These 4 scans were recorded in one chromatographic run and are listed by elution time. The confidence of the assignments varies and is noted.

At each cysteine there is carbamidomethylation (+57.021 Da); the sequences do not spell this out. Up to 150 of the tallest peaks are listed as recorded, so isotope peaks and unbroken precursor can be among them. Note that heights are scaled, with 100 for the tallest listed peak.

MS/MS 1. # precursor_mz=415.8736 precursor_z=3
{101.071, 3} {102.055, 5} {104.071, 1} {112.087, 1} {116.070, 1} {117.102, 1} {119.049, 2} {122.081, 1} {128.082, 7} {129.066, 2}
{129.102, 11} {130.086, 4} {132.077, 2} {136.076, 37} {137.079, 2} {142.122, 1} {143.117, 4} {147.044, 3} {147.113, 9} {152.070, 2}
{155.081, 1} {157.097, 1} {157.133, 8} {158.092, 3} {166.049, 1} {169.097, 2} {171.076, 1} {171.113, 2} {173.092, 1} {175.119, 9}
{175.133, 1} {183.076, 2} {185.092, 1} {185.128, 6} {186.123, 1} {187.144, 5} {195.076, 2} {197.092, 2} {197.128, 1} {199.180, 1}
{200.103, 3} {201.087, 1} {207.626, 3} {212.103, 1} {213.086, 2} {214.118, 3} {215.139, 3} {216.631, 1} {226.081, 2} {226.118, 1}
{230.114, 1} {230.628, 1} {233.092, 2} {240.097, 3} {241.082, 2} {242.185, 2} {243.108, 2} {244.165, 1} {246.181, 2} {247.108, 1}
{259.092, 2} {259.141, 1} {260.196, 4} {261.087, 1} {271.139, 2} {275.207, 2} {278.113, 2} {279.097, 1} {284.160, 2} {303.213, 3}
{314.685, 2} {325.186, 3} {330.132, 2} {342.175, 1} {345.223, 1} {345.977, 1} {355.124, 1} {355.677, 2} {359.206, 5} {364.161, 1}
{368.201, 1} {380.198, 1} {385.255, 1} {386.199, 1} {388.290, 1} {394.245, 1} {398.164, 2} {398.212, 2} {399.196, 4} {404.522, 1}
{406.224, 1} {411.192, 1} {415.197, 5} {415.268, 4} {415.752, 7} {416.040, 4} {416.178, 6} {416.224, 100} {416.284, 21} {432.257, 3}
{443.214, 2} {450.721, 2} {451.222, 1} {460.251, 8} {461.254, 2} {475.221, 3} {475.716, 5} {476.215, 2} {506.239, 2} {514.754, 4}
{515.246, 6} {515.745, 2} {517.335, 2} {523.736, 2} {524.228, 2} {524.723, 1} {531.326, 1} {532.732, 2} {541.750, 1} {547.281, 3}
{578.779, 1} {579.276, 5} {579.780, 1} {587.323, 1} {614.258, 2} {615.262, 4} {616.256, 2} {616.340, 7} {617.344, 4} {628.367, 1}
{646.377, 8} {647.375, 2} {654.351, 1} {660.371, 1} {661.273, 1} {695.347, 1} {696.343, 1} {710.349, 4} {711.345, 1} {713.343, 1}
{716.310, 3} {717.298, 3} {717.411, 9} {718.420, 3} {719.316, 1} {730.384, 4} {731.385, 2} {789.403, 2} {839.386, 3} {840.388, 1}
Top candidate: AQQEEEDRLK - fairly high
What each peak is: immonium Q = 101.07, immonium E = 102.06, immonium R-NH3 = 112.09, y1-H2O = 129.10, y1-NH3 = 130.09, y1 = 147.11, b2-NH3 = 183.08, b2 = 200.10, y2-H2O = 242.19, y2 = 260.20, y6-H2O++ = 386.20, y7-H2O++ = 450.72, y7-H2O++ 13C = 451.22, y8-H2O++ = 514.75, y8-NH3++ = 515.25, y8-NH3++ 13C = 515.75, y4 = 531.33, y9-H2O++ = 578.78, y9-NH3++ = 579.28, y9-NH3++ 13C = 579.78, y5 = 660.37, y6 = 789.40
Likely also present: YNQEYDEKR (3+), giving y1 = 175.12, b2 = 278.11, y2 = 303.21, y3 = 432.26, y4 = 547.28, y5 = 710.35, y6 = 839.39

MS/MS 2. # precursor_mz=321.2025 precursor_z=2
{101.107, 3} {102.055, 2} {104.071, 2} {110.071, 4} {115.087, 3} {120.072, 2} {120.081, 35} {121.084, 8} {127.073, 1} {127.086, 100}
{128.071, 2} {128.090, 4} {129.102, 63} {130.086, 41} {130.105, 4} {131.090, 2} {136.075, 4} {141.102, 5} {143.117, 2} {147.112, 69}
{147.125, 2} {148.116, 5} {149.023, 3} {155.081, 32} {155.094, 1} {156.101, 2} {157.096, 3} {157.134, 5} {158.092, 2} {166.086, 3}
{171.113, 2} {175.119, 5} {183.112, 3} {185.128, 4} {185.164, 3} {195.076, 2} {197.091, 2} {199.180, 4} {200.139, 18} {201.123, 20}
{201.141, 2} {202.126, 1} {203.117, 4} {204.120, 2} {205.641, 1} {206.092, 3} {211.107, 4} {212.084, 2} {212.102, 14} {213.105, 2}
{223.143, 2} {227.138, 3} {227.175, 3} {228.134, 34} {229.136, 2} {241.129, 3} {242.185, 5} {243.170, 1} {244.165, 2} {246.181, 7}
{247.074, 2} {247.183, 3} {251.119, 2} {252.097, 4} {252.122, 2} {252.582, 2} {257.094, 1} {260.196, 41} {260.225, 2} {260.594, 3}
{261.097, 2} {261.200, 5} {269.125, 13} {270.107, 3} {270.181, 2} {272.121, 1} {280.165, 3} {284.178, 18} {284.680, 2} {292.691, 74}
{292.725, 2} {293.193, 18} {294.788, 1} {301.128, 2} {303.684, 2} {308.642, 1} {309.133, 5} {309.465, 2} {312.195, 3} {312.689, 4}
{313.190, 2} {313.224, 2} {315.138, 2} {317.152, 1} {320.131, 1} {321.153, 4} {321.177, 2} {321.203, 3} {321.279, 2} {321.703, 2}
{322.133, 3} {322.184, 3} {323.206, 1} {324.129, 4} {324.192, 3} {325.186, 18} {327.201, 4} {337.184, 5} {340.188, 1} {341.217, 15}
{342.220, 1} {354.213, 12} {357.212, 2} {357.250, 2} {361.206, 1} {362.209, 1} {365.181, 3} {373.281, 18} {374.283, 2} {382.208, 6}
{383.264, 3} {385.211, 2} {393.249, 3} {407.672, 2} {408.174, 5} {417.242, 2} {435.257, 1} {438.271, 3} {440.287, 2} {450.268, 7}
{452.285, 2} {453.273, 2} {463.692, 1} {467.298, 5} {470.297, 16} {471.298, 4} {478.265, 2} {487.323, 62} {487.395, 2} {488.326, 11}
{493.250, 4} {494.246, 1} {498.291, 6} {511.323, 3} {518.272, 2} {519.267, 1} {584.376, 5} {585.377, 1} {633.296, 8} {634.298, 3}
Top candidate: GPGGILK - very low or GGPGLLK - very low
What each peak is, assuming the first: immonium K = 101.11, a2 = 127.09, a2 13C = 128.09, y1-H2O = 129.10, y1-NH3 = 130.09, y1-H2O 13C = 130.11, y1-NH3 13C = 131.09, int. GI-CO = 143.12, y1 = 147.11, y1 13C = 148.12, b2 = 155.08, int. GI = 171.11, int. IL-CO = 199.18, b3 = 212.10, b3 13C = 213.11, int. IL = 227.18, int. GGI = 228.13, int. GGI 13C = 229.14, a4 = 241.13, y2-H2O = 242.19, y2-NH3 = 243.17, y5++ = 244.17, y2 = 260.20, b4 = 269.13, y6-NH3++ = 284.18, y6-NH3++ 13C = 284.68, y6++ = 292.69, y6++ 13C = 293.19, precursor-H2O++ = 312.20, precursor-NH3++ = 312.69, precursor-NH3++ 13C = 313.19, precursor++ = 321.20, precursor++ 13C = 321.70, int. PGGI = 325.19, int. GGIL = 341.22, int. GGIL 13C = 342.22, a5 = 354.21, y3 = 373.28, y3 13C = 374.28, b5 = 382.21, int. PGGIL = 438.27, y5-NH3 = 470.30, y5-NH3 13C = 471.30, y5 = 487.32, y5 13C = 488.33, y6 = 584.38, y6 13C = 585.38

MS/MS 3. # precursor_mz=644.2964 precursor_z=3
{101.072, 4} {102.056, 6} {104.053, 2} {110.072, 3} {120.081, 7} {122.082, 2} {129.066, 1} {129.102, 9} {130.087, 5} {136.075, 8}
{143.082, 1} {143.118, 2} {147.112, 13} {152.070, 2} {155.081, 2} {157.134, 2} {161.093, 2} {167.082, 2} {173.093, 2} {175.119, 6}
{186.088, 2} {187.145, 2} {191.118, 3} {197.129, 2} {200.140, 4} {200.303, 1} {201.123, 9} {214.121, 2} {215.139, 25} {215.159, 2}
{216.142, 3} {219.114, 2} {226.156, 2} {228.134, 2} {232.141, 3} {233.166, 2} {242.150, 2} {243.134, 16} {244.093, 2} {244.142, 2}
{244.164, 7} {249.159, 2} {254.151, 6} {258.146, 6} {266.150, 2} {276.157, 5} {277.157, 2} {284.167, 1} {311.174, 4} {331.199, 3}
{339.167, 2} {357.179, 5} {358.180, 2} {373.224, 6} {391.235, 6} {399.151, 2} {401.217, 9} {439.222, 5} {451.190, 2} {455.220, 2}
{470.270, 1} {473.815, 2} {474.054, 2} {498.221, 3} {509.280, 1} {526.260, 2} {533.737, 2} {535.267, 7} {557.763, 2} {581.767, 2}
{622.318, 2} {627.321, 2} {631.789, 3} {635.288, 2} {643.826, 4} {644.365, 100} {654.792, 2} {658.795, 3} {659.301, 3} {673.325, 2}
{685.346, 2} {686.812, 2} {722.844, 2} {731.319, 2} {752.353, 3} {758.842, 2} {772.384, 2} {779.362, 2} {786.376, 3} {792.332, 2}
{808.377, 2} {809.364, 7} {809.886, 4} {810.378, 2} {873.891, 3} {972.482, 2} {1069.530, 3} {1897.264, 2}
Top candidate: unidentified

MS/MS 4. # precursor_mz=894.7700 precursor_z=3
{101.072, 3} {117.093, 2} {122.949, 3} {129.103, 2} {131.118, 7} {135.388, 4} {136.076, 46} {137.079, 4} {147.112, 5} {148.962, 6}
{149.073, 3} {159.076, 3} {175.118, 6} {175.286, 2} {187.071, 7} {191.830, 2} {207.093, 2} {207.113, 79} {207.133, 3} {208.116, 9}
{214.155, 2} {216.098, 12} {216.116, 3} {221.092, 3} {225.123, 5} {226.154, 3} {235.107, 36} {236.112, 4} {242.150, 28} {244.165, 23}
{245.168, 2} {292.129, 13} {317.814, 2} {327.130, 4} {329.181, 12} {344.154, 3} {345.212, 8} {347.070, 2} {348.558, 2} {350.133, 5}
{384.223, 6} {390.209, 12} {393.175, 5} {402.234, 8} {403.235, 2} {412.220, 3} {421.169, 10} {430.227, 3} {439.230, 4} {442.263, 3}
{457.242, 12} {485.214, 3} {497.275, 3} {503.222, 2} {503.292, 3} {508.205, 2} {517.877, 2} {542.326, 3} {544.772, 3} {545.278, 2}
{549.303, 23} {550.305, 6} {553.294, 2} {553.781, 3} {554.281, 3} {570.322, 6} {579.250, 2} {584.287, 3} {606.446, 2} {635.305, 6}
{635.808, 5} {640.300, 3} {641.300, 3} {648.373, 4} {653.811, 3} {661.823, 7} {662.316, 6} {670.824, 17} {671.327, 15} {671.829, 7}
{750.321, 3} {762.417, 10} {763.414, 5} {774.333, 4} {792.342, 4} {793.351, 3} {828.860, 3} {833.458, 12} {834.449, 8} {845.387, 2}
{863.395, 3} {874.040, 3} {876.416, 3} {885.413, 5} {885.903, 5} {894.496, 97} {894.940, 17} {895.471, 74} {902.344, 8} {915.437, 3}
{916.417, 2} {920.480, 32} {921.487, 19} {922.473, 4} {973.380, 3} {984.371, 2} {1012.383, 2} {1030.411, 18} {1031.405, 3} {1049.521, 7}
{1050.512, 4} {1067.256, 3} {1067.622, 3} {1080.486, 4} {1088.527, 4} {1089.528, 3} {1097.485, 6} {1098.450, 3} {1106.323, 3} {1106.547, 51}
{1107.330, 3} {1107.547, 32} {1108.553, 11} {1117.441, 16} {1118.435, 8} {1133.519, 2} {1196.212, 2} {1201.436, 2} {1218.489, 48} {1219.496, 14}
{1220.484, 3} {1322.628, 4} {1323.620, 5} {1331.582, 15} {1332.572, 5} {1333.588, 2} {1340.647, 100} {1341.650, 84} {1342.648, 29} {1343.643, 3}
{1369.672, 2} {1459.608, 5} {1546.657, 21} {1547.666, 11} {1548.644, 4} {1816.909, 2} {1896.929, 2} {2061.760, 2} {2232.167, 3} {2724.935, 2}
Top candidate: no reliable match

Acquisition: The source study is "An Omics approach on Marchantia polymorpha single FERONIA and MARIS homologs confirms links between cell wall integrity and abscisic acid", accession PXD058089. Material from Marchantia polymorpha was analysed. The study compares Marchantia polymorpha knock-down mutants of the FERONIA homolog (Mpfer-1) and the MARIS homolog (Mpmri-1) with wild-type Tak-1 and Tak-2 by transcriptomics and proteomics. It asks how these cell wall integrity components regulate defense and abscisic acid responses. Experimental condition: run type: fraction series; material: thallus with rhizoids; pooled conditions: Tak-1, Tak-2, Mpfer-1, Mpmri-1; extract: strong cation exchange fractionation; fraction: SCX fraction 6. The proteins underwent trypsin digestion. The peptide ions were fragmented by HCD; the mass spectrometer was Q Exactive Plus.